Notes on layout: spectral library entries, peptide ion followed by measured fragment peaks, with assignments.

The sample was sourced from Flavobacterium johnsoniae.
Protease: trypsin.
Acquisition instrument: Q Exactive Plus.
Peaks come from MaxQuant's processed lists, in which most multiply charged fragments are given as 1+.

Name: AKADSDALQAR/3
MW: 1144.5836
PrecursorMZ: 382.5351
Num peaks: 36
84.045 62 imm(Q-NH3)
84.081 299 imm(K-NH3)
86.097 999 imm(L/I)
92.227 49
97.102 125
97.744 56
103.346 46
121.213 45
129.102 449
130.086 55
147.112 98
154.045 159
157.134 219
158.163 49
173.060 102
175.119 127 y1
178.606 53
185.128 102
203.160 48
246.156 132 y2
293.021 59
298.954 61
299.447 51
306.818 51
359.029 227
374.214 472 y3
487.295 63 y4
524.792 51
558.332 61 y5
578.297 276
588.264 124 b6
649.335 122
659.298 69 b7
692.816 81
864.795 61
918.978 56
Estimated confidence: 0.99

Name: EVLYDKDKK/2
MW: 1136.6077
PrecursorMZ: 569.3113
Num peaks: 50
84.081 186 imm(K-NH3)
86.097 261 imm(L/I)
91.285 19
122.313 20
129.103 240 y1-H2O
130.086 65 y1-NH3
136.076 88 imm(Y)
147.113 172 y1
183.113 109
201.123 385 a2
202.863 19
212.821 19
226.119 82
229.118 197 b2
243.854 21
244.130 37
249.161 23
275.207 136 y2
286.086 22
324.192 22 b3-H2O
355.159 36
373.172 23
382.117 41
424.128 66
438.180 78
446.754 27
455.251 57 y7++
455.758 67
479.257 143
492.198 56
501.132 30
508.225 38
509.147 23
509.217 999
515.330 266
517.759 23
518.327 78 y4
525.256 44
551.803 24
580.260 28
633.358 107 y5
635.310 56
763.398 25
796.419 231 y6
845.405 53 b7-H2O
863.414 67 b7
909.503 201 y7
1010.512 23
1119.608 292
1137.621 119 prec
Estimated confidence: 0.99

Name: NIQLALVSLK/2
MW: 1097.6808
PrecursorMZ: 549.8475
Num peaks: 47
78.340 31
84.045 108 imm(Q-NH3)
84.081 174 imm(K-NH3)
86.097 999 imm(L/I)
88.040 107
91.071 33
94.809 32
94.980 31
101.071 123 imm(Q)
102.055 88
110.071 305
118.073 31
120.081 513
129.065 36
129.103 220 y1-H2O
130.086 98 y1-NH3
136.076 294
143.118 45
145.098 41
147.113 164 y1
183.113 100
187.145 34
200.139 655 a2
215.137 55
228.134 140 b2
239.094 59
250.341 31
270.144 31
280.733 30
305.639 36
347.229 92 y3
356.189 54 b3
409.663 36
446.295 62 y4
460.956 40
479.811 41
520.698 35
521.295 40
534.975 41
556.249 39
559.380 41 y5
622.284 42
630.416 150 y6
743.499 213 y7
854.536 82 y8-NH3
871.559 343 y8
994.629 82
Estimated confidence: 0.99

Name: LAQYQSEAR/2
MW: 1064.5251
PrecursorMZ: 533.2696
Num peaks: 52
84.045 149 imm(E-H2O)
86.097 589 imm(L/I)
89.071 34
101.071 580 imm(Q)
136.075 48 imm(Y)
157.133 391 a2
158.093 14 y1-NH3
167.055 23
175.119 103 y1
178.053 24
183.077 40
185.128 279 b2
200.103 132 AQ internal
202.155 30
221.084 15
225.042 29
229.129 19 y2-NH3
239.095 54
246.125 23
246.155 222 y2
247.108 119
264.134 61 QY-CO internal
274.117 22
275.102 41
285.191 12 a3
292.128 64 QY internal
295.648 15 y5++
299.061 18
313.187 166 b3
363.168 13 AQY internal
375.200 61 y3
377.179 19 y6++
403.160 70
423.195 11
423.691 28
431.228 12
444.219 12 y4-H2O
448.254 11
462.230 395 y4
572.275 85 y5-H2O
573.263 136 y5-NH3
590.289 412 y5
618.250 11
718.315 16
736.326 11 y6-NH3
753.351 999 y6
863.399 561 y7-H2O
864.385 220 y7-NH3
881.409 511 y7
917.405 64
935.423 33 y8-NH3
952.450 266 y8
Estimated confidence: 0.99

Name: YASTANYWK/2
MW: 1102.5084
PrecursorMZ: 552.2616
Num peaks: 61
84.045 40
84.081 126 imm(K-NH3)
86.092 20
86.097 514
87.056 28 imm(N)
92.017 37
97.745 35
102.056 39
110.072 23
115.713 22
120.081 60
121.367 22
121.377 20
129.102 115 y1-H2O
130.086 29 y1-NH3
130.606 29
136.076 999 imm(Y)
138.091 24
141.066 24 AS-H2O internal
144.047 63
147.112 120 y1
159.077 20 AS internal
159.091 22 imm(W)
160.043 25
175.119 62
178.053 179
197.127 52
207.112 523 a2
210.025 67
215.138 180
226.044 23
235.107 208 b2
239.093 28
243.133 103
267.642 22
270.349 23
299.055 33
312.589 28
333.190 112 y2
338.207 36
417.106 24
431.694 24
432.256 66
453.117 24
496.253 63 y3
509.239 44
531.991 33
534.984 27
535.970 30
546.513 25
560.312 202
584.551 28
610.286 23 y4
675.337 168
681.339 95 y5
723.317 29
746.377 305
782.384 44 y6
859.458 173
869.413 401 y7
940.448 97 y8
Estimated confidence: 0.99